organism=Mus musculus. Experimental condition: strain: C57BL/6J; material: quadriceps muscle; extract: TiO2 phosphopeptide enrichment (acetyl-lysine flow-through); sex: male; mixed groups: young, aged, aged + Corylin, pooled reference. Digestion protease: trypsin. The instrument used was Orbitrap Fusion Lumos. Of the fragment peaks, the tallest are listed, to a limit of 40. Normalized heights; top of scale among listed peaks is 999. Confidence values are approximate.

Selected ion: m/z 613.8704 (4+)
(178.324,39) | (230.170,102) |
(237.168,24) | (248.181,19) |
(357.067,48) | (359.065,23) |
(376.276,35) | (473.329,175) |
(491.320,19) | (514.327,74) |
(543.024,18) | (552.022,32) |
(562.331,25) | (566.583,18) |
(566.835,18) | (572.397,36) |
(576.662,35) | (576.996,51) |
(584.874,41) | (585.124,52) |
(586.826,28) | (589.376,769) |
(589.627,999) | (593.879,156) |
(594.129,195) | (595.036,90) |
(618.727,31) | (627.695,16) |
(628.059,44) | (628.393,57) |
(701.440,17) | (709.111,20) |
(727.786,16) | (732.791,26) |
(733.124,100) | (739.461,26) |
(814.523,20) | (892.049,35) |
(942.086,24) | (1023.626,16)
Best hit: (+229.16)-AVK(+229.16)EEK(+229.16)VS(+79.97)IEVPK(+229.16) [firm]
Theoretical neutral mass: 2451.4525 Da
Explained intensity: 63%
Cleavages seen: 6 of 12
Protein: Titin (Ttn, A2ASS6)
Residues: 10572-10584
Protein's organism: Mus musculus
Order not shown by the fragments: A1-V7
Fragment matches:
* 376.28 = y1
* 473.33 = y2
* 237.17 = y2(2+)
* 572.40 = y3
* 701.44 = y4
* 814.52 = y5
* 491.32 = b7(3+)
* 627.70 = b10(3+)
* 892.05 = b10-98(2+)
* 589.38 = prec-98(4+)
* 230.17 = tag ion
* 589.63 = prec-98(4+) isotope